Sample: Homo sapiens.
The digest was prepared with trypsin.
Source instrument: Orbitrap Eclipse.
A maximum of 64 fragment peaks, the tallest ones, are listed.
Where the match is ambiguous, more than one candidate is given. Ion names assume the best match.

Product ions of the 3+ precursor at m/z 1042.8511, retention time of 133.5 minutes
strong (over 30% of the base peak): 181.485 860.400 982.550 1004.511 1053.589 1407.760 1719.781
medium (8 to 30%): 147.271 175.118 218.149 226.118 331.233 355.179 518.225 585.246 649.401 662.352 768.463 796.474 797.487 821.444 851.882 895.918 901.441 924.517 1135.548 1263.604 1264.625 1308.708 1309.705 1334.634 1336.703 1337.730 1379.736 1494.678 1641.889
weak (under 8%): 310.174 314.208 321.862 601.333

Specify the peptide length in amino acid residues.
Residues: 27.

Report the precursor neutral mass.
Computed: 3125.531 Da. Method: (m/z − 1.00728) × 3.

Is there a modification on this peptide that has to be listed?
Yes. To report: carbamidomethylation on C15.

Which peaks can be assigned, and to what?
ion	m/z
y(2)+ +AK	218.15
y(3)+ +L	331.23
y(6)+ +MAE	662.35
y(9)+ +NEV	1004.51
y(10)+ +M	1135.55
y(11)+ +Q	1263.60
y(12)+ +A	1334.63
y(13)+ +C[+57.0215]	1494.68
y(15)+ +PQ	1719.78
y(15)++	860.40
y(16)++ +A	895.92
b(3)+ +SLL	314.21
b(6)+ +VVH	649.40
b(7)+ +F	796.47
b(8)+ +W	982.55
b(9)+ +A	1053.59
b(11)+ +PW	1336.70
b(12)+ +A	1407.76
y(15)-NH3++	851.88
internal PQ	226.12
internal WAP	355.18
internal PQC[+57.0215]AQ	585.25

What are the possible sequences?
SLLVVHFWAPWAPQC[+57.0215]AQMNEVMAELAK (confident, 99%)

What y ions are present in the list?
y2, y3, y6, y9, y10, y11, y12, y13, y15 and y16.